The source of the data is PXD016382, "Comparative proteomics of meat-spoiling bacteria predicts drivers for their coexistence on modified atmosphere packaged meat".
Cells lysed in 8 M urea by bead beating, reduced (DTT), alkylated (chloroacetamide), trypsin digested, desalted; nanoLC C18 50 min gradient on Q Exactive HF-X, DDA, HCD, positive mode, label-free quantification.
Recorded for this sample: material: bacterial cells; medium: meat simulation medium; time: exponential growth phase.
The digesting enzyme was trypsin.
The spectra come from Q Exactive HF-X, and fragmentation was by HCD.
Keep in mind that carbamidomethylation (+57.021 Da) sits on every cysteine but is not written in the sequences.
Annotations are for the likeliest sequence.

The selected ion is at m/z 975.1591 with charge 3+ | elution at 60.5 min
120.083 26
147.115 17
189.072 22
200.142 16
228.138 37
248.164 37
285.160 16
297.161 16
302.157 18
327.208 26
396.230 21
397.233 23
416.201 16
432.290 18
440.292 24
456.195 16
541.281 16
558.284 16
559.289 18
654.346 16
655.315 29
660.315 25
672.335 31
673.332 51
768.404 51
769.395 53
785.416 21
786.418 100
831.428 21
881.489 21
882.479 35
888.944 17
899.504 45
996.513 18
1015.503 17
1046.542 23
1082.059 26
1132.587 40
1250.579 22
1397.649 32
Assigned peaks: y1 +K at 147.115, y2 +T at 248.164, y4 +AI at 432.290, y15 2+ at 831.428, y16 2+ +D at 888.944, y19 2+ +TTI at 1046.542, y20 2+ +A at 1082.059, y21 2+ +T at 1132.587, b2 +MG at 189.072, b3 +L at 302.157, b4 +N at 416.201, b5-NH3 at 456.195, internal GGL at 228.138, internal GLN at 285.160, immonium F at 120.083
Peptide: MGLNGWTATTIDGGLSCQFEHTLAITK selected as M+1, 90%
Modifications: only the fixed ones | Formula: C127H200N34O41S2 | Intensity explained: 32% | Cleavages seen: 11 of 26
Probable co-eluting peptide: IVNLLFSSQDEWGNLSK, charge 2, m/z 975.52; its peaks: b3 at 327.208, b4 at 440.292, y11 at 1250.579, y12 at 1397.649